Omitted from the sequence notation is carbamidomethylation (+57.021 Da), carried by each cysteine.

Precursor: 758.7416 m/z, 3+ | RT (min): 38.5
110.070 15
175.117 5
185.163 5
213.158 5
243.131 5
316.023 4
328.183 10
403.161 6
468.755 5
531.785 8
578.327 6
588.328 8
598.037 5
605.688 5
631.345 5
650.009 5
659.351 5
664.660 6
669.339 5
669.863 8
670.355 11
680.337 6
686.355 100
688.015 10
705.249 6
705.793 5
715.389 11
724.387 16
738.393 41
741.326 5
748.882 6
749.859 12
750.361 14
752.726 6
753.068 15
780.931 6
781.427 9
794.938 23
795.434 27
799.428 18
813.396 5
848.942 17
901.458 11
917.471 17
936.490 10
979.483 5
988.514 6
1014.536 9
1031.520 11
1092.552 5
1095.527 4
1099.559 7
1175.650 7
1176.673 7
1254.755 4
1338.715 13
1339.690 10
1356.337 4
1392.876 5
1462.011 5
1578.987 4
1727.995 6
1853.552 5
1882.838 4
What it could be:
  LVDLHTVHFIYHLPSAQAGR (prob. 99%)
Modifications: none; Molecular formula: C105H160N30O27; Explained intensity: 63%
What each peak is:
y7	686.355
b12++	738.393
b13++ isotope	795.434
b13++	794.938
y8	799.428
y16++	917.471
y15++	848.942
imm H	110.070
precursor-NH3+++	753.068
b11	1338.715
y18++	1031.520
y9	936.490
b3	328.183
y8-H2O	781.427
b9++	531.785
b10++	588.328
b11++	669.863
b10	1175.650
y10	1099.559
precursor-H2O+++	752.726
b5	578.327
y13++	748.882
b2	213.158
y5-NH3++	243.131
y7-NH3	669.339
y9++	468.755
y1	175.117
a2	185.163

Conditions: Sample details: run type: standard. For these spectra the fragmentation method was HCD. The peptides are synthetic standards.